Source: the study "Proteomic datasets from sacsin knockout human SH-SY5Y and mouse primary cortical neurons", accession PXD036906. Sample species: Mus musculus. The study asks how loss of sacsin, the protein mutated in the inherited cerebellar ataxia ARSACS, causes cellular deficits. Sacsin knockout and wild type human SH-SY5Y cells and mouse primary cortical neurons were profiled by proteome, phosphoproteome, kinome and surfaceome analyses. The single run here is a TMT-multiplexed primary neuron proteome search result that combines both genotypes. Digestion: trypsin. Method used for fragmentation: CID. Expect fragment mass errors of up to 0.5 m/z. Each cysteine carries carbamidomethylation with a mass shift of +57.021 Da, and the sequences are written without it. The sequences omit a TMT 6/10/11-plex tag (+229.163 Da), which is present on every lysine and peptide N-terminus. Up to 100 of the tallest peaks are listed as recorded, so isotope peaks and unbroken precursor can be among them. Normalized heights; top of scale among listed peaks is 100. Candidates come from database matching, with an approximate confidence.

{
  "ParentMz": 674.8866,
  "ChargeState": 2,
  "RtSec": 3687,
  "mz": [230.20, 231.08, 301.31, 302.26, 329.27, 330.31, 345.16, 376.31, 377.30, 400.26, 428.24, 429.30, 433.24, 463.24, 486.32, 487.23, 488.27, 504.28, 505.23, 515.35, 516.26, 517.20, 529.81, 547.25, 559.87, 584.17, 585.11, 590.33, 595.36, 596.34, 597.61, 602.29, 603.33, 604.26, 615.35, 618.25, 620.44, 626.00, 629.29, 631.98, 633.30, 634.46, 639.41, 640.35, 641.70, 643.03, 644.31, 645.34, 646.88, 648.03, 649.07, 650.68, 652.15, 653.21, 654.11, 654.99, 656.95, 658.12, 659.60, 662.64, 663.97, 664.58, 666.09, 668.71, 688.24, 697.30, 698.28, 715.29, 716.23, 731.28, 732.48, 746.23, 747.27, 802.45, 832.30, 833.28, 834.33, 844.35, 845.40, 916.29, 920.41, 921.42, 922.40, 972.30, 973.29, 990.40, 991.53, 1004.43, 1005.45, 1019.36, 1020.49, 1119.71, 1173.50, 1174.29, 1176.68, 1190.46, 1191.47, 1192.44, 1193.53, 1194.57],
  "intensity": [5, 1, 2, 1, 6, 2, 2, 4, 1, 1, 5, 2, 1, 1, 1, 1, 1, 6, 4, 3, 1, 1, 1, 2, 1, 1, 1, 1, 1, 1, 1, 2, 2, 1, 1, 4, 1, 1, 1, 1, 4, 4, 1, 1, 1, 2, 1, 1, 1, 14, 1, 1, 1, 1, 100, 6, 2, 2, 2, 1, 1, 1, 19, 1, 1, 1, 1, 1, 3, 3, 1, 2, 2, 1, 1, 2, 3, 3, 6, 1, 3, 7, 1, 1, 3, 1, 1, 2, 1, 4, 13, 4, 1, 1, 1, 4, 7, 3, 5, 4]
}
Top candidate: DCLLANGK, 0.85
Molecular formula: C52[13C]8H103N13[15N]2O17S
Calculated mass: 1347.7586 Da
Precursor error: +0.0 ppm
Bond coverage: 3 of 7
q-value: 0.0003
Organism: Mus musculus
Residues whose order the peaks leave open: L3-G7
Labelled peaks:
345.16	b1
376.31	y1
377.30	y1 isotope
666.09	precursor-H2O++
844.35	y6
973.29	b7
1004.43	y7
1005.45	y7 isotope